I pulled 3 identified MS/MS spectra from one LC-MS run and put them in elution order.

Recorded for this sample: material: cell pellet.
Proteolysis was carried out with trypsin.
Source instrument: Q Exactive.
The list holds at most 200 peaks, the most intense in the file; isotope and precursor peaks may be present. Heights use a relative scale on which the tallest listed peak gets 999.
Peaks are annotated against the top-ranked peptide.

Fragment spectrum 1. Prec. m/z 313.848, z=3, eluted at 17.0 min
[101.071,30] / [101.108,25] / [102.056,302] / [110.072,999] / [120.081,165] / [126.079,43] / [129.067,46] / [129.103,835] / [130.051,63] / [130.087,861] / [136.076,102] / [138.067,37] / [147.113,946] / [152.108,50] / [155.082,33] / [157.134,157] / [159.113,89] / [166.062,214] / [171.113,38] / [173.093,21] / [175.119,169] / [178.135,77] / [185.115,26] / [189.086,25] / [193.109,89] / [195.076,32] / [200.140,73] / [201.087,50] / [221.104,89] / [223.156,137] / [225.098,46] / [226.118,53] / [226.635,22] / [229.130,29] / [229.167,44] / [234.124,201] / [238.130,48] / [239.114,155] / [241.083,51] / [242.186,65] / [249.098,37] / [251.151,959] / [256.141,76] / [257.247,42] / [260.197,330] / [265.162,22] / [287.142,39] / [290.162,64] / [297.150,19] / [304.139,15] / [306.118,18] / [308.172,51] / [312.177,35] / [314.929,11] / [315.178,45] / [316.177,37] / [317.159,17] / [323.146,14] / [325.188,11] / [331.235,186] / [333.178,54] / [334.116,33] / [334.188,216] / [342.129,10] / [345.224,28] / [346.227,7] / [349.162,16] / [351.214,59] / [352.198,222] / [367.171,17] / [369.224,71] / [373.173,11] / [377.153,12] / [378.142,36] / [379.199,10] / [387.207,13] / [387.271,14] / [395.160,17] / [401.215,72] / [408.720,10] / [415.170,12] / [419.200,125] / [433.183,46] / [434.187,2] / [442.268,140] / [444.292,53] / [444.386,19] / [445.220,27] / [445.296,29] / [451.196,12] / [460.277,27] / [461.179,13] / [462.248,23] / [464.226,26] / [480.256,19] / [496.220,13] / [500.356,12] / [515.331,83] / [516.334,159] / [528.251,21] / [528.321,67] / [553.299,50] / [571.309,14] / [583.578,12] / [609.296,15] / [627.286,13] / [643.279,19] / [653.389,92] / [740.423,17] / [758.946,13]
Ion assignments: y1 = 147.11; y2 = 260.20; y3 = 331.24; y4 = 460.28; b2 = 251.15; b2++ = 126.08; b3 = 352.20; b4 = 480.26; b5 = 609.30; y1-H2O = 129.10; y1-NH3 = 130.09; y2-H2O = 242.19; y4-H2O = 442.27; y5-NH3 = 571.31; b3-H2O = 334.19; b4-H2O = 462.25; a2 = 223.16; parent-NH3+++ = 308.17; internal EA-CO = 173.09; internal EA = 201.09; internal HT-H2O = 221.10; internal HT = 239.11; internal HTQ-H2O = 349.16; internal HTQ = 367.17; Imm-Q = 101.07; Imm-K = 101.11; Imm-E = 102.06; Imm-H = 110.07
Ranked matches:
- LHTQEALK (confidence 99%)
Theoretical neutral mass: 938.5185 Da
Explained intensity: 64%
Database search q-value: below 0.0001

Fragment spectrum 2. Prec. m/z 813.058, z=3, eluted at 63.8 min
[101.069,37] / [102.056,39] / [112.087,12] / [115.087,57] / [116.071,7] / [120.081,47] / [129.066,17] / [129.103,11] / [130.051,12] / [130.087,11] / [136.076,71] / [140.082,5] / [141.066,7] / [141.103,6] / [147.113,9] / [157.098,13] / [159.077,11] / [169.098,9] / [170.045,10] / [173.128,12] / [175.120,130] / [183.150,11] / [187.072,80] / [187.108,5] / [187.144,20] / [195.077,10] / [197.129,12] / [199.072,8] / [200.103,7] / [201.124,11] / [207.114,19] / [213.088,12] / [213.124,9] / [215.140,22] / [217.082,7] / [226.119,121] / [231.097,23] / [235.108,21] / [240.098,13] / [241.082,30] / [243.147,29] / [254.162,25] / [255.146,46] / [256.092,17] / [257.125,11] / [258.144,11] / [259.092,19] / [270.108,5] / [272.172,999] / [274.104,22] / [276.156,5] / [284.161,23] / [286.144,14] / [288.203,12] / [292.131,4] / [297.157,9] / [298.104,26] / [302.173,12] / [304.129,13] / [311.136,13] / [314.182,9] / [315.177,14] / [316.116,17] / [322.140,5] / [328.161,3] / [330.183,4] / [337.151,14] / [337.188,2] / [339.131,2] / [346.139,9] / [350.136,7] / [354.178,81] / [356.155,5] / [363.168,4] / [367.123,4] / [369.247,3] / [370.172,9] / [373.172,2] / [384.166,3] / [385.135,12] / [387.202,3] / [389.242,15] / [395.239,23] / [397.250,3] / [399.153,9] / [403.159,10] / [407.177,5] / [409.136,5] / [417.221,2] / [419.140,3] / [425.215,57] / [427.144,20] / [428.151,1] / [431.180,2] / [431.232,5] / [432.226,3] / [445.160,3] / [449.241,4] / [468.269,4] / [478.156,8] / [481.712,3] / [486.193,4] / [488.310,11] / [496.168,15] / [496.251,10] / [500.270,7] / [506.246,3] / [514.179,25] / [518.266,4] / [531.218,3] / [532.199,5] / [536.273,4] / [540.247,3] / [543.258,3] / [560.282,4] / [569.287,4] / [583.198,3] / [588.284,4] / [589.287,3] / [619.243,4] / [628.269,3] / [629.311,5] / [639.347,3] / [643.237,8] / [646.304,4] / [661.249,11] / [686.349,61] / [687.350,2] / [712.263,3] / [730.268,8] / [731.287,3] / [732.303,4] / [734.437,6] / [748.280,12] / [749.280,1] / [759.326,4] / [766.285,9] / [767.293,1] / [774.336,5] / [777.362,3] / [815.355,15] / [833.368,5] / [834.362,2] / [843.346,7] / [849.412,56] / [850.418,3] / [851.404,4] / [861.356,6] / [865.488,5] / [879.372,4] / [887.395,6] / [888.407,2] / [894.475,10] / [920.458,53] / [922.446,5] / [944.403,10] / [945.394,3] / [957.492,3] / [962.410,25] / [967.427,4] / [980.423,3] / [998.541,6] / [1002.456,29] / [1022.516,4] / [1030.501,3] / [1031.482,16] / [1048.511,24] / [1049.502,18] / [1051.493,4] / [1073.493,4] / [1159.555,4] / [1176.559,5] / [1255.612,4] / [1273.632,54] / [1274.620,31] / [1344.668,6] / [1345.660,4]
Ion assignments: y1 = 175.12; y2 = 272.17; y3 = 387.20; y6 = 686.35; y7 = 849.41; y7++ = 425.22; y8 = 920.46; y9 = 1048.51; y10 = 1176.56; y11 = 1273.63; y12 = 1344.67; b2 = 259.09; b3 = 316.12; b4 = 445.16; b5 = 532.20; b7 = 766.29; b8 = 879.37; b9 = 980.42; y2-H2O = 254.16; y2-NH3 = 255.15; y3-NH3 = 370.17; y9-H2O = 1030.50; y9-NH3 = 1031.48; y10-NH3 = 1159.56; y11-H2O = 1255.61; b2-H2O = 241.08; b3-H2O = 298.10; b4-H2O = 427.14; b5-H2O = 514.18; b6-H2O = 661.25; b7-H2O = 748.28; b8-H2O = 861.36; b9-H2O = 962.41; a1 = 102.06; a2 = 231.10; internal AP-CO = 141.10; internal EG-CO = 159.08; internal AP = 169.10; internal SL-CO = 173.13; internal EG = 187.07; internal LT-CO = 187.14; internal LT-H2O = 197.13; internal ES-H2O = 199.07; internal QA = 200.10; internal SL = 201.12; internal SF-CO = 207.11; internal DP = 213.09; internal LT = 215.14; internal ES = 217.08; internal PQ = 226.12; internal SF = 235.11; internal GES-H2O = 256.09; internal QQ = 257.13; internal GES = 274.10; internal SLT-H2O = 284.16; internal AYG = 292.13; internal APQ = 297.16; internal SLT = 302.17; internal SFS-H2O = 304.13; internal SFS = 322.14; internal QQA = 328.16; internal YGE = 350.14; internal PQQ = 354.18; internal QAY = 363.17; internal FSLT = 449.24; internal PQQAY = 588.28; Imm-R-NH3 = 112.09; Imm-F = 120.08; Imm-Y = 136.08; b4-H2O isotope = 428.15; internal PQQAY isotope = 589.29; y6 isotope = 687.35; b7-H2O isotope = 749.28; b7 isotope = 767.29; y7 isotope = 850.42
Ranked matches:
- EEGESFSLTIAPQQAYGEIDPR (confidence 90%)
Theoretical neutral mass: 2436.1445 Da
Explained intensity: 75%
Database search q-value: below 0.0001

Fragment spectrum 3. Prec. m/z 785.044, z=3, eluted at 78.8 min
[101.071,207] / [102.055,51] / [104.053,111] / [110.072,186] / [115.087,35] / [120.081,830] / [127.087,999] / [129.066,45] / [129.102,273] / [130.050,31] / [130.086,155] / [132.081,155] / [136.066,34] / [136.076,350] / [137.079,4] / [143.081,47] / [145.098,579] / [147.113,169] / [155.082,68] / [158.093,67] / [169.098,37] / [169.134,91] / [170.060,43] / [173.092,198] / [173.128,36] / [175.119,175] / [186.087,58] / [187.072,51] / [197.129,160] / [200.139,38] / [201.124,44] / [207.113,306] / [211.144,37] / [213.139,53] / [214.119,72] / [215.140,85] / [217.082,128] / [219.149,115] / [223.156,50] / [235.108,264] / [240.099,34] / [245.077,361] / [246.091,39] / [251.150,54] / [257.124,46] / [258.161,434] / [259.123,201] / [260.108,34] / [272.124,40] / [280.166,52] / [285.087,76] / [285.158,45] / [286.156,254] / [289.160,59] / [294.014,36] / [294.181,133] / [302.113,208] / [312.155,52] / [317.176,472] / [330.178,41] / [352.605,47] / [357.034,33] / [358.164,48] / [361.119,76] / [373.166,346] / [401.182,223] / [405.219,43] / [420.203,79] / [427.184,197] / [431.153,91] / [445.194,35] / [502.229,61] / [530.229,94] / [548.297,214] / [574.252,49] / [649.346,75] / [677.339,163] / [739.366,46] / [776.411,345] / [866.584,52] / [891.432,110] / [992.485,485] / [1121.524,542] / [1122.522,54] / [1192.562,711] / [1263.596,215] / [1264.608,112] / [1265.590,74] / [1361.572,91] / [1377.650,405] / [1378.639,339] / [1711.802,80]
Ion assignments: y1 = 175.12; y2 = 289.16; y3 = 420.20; y4 = 548.30; y5 = 677.34; y6 = 776.41; y7 = 891.43; y8 = 992.49; y9 = 1121.52; y10 = 1192.56; y11 = 1263.60; y12 = 1377.65; b2 = 286.16; b3 = 401.18; b4 = 530.23; y1-NH3 = 158.09; a2 = 258.16; a4 = 502.23; internal NAA = 257.12; internal AAE = 272.12; internal VNA = 285.16; internal WDE = 431.15; internal DEIS = 445.19; Imm-E = 102.06; Imm-M = 104.05; Imm-F = 120.08; y9 isotope = 1122.52; y11 isotope = 1264.61
Ranked matches:
- VWDEISFVNAAETDVEKMNR (confidence 99%)
Theoretical neutral mass: 2352.1056 Da
Explained intensity: 41%
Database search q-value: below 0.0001